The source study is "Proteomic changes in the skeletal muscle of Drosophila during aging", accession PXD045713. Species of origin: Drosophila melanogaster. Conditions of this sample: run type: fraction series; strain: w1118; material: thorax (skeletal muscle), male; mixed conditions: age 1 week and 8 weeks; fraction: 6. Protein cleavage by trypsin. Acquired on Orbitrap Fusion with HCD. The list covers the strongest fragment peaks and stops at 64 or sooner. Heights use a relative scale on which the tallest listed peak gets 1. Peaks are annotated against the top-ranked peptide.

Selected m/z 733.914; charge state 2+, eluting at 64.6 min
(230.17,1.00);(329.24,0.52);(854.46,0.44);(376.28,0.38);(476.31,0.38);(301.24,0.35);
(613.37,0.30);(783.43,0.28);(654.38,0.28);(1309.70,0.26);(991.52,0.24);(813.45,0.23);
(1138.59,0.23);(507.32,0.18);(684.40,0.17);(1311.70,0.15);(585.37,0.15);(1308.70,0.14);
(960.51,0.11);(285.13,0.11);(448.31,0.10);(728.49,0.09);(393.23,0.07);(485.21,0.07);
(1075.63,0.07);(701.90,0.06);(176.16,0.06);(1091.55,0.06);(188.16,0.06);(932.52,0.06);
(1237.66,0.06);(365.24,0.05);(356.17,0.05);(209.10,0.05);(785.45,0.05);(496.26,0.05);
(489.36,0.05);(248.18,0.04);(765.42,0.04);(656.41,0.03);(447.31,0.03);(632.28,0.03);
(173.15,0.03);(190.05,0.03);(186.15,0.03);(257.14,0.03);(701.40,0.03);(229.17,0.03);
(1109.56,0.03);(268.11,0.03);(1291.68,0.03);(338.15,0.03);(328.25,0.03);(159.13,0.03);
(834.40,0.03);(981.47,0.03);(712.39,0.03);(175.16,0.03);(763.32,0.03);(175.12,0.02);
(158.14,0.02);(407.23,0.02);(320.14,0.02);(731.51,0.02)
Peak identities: 376.28 [y1], 507.32 [y2], 654.38 [y3], 783.43 [y4], 854.46 [y5], 991.52 [y6], 496.26 [y6²⁺], 1138.59 [y7], 329.24 [b1], 476.31 [b2], 613.37 [b3], 684.40 [b4], 813.45 [b5], 407.23 [b5²⁺], 960.51 [b6], 1091.55 [b7], 765.42 [y4-H2O], 301.24 [a1], 448.31 [a2], 585.37 [a3], 656.41 [a4], 785.45 [a5], 932.52 [a6], 209.10 [HA internal], 257.14 [FH-CO internal], 285.13 [FH internal], 320.14 [HAE-H2O internal], 338.15 [HAE internal], 356.17 [FHA internal], 485.21 [FHAE internal], 230.17 [intact tag]
Plausible peptides:
* (+229.16)-VFHAEFMK(+229.16), probability 99%
Formula: C64[13C]8H109N13[15N]2O15S
Theoretical neutral mass: 1465.8157 Da
Bond coverage: 7 of 7
Source protein: alanine transaminase (Alat, Q9VYD9)
Protein positions: 565-572